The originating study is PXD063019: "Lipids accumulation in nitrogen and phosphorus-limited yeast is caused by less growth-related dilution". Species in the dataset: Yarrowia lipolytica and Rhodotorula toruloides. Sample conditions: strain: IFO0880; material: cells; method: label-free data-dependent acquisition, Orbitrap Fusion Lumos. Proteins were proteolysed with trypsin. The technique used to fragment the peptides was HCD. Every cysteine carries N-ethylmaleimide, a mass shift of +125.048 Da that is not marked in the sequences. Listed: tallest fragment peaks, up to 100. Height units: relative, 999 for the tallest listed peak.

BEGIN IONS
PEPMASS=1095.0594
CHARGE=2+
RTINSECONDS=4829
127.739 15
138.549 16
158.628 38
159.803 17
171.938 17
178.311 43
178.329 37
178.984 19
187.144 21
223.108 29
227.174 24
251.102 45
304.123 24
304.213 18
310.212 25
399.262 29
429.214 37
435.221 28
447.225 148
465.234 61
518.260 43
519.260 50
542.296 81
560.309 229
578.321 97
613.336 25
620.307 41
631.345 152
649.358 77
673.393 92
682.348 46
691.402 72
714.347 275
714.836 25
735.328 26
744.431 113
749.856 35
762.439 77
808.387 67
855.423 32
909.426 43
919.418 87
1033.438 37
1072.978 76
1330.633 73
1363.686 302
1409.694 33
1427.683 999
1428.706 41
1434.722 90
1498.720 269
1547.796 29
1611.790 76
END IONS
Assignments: 519.260 = y5 | 620.307 = y6 +T | 735.328 = y7 +D | 919.418 = y9 +PS | 1330.633 = y13 | 1427.683 = y14 +P | 714.347 = y14++ | 1498.720 = y15 +A | 749.856 = y15++ | 1611.790 = y16 +I | 251.102 = b2 +SY | 465.234 = b4 +LT | 578.321 = b5 +L | 691.402 = b6 +I | 762.439 = b7 +A | 855.423 = y9-CH4SO | 1363.686 = y14-CH4SO | 682.348 = y14-CH4SO++ | 1434.722 = y15-CH4SO | 1547.796 = y16-CH4SO | 447.225 = b4-H2O | 560.309 = b5-H2O | 673.393 = b6-H2O | 744.431 = b7-H2O | 223.108 = a2 | 227.174 = internal-LI | 399.262 = internal-TLIA
Best match: SYLTLIAPPLSNPSDTPAGM[+15.9949]K
Probability correct: 0.99
Formula: C97H157N23O32S; Calculated mass: 2188.1086 Da; Bonds covered: 10 of 20; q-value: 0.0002; Precursor neutral mass: 2188.104 Da; Order not shown by the fragments: S1-Y2, L3-T4, P9-N12, P13-S14, P17-K21